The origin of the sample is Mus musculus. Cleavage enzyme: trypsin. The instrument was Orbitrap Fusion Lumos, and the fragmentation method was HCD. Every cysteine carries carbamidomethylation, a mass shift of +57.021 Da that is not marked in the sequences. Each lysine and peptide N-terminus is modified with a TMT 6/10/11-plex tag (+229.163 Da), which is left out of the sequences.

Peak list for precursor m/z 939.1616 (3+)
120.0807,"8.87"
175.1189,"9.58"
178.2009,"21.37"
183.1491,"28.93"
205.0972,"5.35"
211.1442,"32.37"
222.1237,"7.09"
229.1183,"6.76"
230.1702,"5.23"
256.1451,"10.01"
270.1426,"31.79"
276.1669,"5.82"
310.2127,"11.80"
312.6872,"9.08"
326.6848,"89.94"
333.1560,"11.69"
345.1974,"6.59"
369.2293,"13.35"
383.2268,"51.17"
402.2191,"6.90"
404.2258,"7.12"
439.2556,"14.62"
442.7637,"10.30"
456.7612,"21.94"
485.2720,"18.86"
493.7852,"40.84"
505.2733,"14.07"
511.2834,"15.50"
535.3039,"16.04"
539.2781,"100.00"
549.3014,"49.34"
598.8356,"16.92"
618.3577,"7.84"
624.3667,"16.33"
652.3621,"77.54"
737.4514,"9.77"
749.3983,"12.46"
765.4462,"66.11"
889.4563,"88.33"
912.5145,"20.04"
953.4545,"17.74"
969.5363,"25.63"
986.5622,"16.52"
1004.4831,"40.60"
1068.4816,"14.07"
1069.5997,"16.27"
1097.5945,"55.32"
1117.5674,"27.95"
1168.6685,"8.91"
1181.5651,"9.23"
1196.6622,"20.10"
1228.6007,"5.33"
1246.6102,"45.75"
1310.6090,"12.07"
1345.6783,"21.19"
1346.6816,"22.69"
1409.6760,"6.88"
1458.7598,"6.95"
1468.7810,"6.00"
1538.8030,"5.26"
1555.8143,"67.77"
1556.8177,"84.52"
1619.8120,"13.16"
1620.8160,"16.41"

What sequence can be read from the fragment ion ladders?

Precursor (3+) at m/z 939.1616: neutral mass 2814.463 Da.

y fragments, read from the C-terminus, starting with one water and one proton (19.018):
y1 175.1189: +156.1011 = R
y2 276.1669: +101.0480 = T
y3 404.2258: +128.0589 = Q
y4 505.2733: +101.0475 = T
y5 618.3577: +113.0844 = L/I
y6 749.3983: +131.0406 = M
y8 953.4545: +204.0562 = perhaps G + M(+15.99) (order unknown)
y9 1068.4816: +115.0271 = D
y10 1181.5651: +113.0835 = L/I
y11 1310.6090: +129.0439 = E
y12 1409.6760: +99.0670 = V
y14 1619.8120: +210.1360 = perhaps L/I + P (order unknown)
Subtract the last y ion from the whole peptide (MH+): 1195.66 = a gap of unknown composition

b ladder from the N-terminus, baseline proton = 1.007:
b1 345.1974: +344.1901 = D with the terminal +229.16
b2 402.2191: +57.0217 = G
b3 539.2781: +137.0590 = H
b4 652.3621: +113.0840 = L/I
b5 765.4462: +113.0841 = L/I
b6 912.5145: +147.0683 = F
b7 969.5363: +57.0218 = G
b8 1097.5945: +128.0582 = Q
b9 1196.6622: +99.0677 = V

Together the steps give DGHLLFGQV[210.1360]VELD[204.0562]MLTQTR, with each open stretch written as its mass. L stands for leucine or isoleucine, which have the same mass.

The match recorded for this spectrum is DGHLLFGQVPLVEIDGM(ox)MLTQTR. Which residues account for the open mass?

- PL: calculated 210.137, observed 210.1360
- GM(ox): calculated 204.057, observed 204.0562
Whole peptide: calculated 2814.461 Da, measured 2814.463.

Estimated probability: 0.95
Peak labels:
120.08  F immonium
175.12  y1
183.15  int(PL-CO)
205.10  int(FG)
211.14  int(PL)
229.12  int(VE)
230.17  whole tag
270.14  b3++
276.17  y2
310.21  int(VPL)
326.68  b4++
333.16  int(FGQ)
345.20  b1
383.23  b5++
402.22  b2
404.23  y3
439.26  int(PLVE)
456.76  b6++
485.27  b7++
505.27  y4
511.28  a3
539.28  b3
549.30  b8++
598.84  b9++
618.36  y5
624.37  a4
652.36  b4
737.45  a5
749.40  y6
765.45  b5
889.46  y8-CH4SO
912.51  b6
953.45  y8
969.54  b7
1004.48  y9-CH4SO
1068.48  y9
1069.60  a8
1097.59  b8
1117.57  y10-CH4SO
1168.67  a9
1181.57  y10
1196.66  b9
1246.61  y11-CH4SO
1310.61  y11
1345.68  y12-CH4SO
1346.68  y12-CH4SO isotope
1409.68  y12
1458.76  y13-CH4SO
1555.81  y14-CH4SO
1556.82  y14-CH4SO isotope
1619.81  y14
1620.82  y14 isotope